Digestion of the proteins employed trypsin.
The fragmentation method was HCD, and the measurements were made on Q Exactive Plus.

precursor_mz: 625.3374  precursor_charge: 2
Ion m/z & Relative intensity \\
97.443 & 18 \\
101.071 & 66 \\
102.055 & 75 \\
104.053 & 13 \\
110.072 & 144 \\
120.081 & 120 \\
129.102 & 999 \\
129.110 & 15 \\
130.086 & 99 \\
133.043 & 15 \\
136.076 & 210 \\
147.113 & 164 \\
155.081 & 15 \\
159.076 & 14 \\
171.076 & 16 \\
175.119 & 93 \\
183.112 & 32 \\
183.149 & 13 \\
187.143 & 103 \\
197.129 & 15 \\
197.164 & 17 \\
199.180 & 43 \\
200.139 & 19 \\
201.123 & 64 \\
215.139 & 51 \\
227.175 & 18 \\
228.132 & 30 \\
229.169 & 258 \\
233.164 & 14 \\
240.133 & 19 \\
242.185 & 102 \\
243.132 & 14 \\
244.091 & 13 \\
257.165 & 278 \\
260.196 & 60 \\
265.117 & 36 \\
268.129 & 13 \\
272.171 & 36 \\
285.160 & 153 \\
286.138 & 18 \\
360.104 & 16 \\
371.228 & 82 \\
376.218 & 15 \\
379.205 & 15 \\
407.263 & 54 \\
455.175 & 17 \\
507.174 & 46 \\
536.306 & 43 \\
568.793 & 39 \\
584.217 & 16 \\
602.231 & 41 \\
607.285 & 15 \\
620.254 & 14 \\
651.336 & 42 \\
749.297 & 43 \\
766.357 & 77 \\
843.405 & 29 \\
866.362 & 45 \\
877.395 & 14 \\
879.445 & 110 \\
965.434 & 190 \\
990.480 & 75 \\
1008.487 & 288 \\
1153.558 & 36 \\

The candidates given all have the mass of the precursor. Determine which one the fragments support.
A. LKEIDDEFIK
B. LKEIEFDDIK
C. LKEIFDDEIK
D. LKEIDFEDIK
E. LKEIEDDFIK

(A)
Matched b and y ions per candidate: 13 for A, 9 for B, 9 for C, 10 for D and 11 for E.

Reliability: 0.99
Marked peaks: y1 147.113, y2 260.196, y3 407.263, y4 536.306, y5 651.336, y6 766.357, y7 879.445, y8 1008.487, y9^2 568.793, b2 242.185, b3 371.228, b7 843.405, b8 990.480, y1-H2O 129.102, y1-NH3 130.086, internal DDE 360.104, internal DDEF 507.174, immonium E 102.055, immonium F 120.081